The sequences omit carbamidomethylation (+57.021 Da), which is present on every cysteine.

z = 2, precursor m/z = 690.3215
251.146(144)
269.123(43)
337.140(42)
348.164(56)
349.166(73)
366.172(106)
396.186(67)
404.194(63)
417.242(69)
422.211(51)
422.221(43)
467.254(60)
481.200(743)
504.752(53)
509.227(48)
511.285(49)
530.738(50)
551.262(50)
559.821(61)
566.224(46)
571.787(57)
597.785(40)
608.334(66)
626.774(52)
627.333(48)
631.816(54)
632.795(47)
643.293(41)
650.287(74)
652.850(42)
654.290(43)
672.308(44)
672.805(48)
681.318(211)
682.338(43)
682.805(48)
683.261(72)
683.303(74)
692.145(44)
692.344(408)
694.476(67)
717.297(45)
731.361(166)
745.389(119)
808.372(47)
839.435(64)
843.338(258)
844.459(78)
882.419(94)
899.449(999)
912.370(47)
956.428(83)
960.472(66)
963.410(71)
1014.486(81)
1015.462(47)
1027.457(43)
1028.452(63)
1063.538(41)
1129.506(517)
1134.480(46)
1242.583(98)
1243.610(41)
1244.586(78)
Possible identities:
1) HLDDPAGQEIER - 99%
Mods: none
Elemental formula: C57H90N18O22
Theoretical neutral mass: 1378.6477 Da
Matched intensity: 50%
Cleavages seen: 6 of 11
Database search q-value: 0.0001
Neutral mass: 1378.628 Da
Peptide ends: one end was not made by the enzyme
Residues the ladder does not order: P5-A6, G7-E9, I10-R12
Peak annotations:
- 251.146: b2
- 348.164: b3-18
- 366.172: b3
- 417.242: y3
- 481.200: b4
- 681.318: precursor-18^2
- 731.361: y6
- 882.419: y8-17
- 899.449: y8
- 963.410: b9
- 1014.486: y9
- 1129.506: y10
- 1242.583: y11

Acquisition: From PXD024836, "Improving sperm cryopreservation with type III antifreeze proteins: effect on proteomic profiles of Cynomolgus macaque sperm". The peptides result from digestion with trypsin. The peptides were measured on timsTOF Pro.